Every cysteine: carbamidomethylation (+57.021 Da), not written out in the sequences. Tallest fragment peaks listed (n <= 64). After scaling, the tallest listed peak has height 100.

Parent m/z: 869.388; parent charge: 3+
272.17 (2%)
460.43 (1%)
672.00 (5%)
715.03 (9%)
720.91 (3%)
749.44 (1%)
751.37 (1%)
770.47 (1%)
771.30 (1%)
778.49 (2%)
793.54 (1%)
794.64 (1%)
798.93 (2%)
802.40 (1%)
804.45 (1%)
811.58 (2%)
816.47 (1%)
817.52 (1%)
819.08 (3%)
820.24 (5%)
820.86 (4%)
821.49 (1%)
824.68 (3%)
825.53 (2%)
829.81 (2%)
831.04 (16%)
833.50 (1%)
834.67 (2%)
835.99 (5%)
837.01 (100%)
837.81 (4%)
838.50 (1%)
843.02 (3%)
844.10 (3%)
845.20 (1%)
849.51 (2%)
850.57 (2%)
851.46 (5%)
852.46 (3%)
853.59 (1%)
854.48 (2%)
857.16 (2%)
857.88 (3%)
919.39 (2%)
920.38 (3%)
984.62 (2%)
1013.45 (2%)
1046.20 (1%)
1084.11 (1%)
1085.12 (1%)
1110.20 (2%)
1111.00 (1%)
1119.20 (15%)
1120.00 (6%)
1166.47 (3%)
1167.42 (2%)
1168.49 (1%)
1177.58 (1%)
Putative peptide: RPLAPEEEEDAGCRDLESLS(+79.97)PR
Match probability: 0.85
Competing matches: RPLAPEEEEDAGCRDLES(+79.97)LSPR (0.10)
Localization is not certain.
Modified residues: phosphorylation on S20
Elemental formula: C103H169N32O43PS
Theoretical neutral mass: 2605.1480 Da
Backbone bonds with an ion: 3 of 21
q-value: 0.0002
Source protein: Protein FAM131B (Fam131b, Q3TY60)
Neutral mass: 2605.142 Da
Order not shown by the fragments: R1-E8, E9-D10, A11-E17, S18-R22
Identified fragments for the leading candidate:
837.01 → prec-H3PO4(3+)
1119.20 → b20-H3PO4(2+)
715.03 → y19-H3PO4(3+)
672.00 → y12-H3PO4(2+)
843.02 → y14(2+)
1166.47 → b10
720.91 → y12(2+)
984.62 → b17(2+)

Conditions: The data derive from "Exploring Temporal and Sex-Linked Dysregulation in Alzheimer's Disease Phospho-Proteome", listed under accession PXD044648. Source organism: Mus musculus. Sample details: material: hippocampus; time: 9 months of age; extract: TiO2-enriched phosphopeptides. The proteins underwent trypsin digestion. Fragmentation by CID; spectra measured on LTQ Orbitrap Elite. Fragment masses are of low resolution, good to about 0.5 m/z.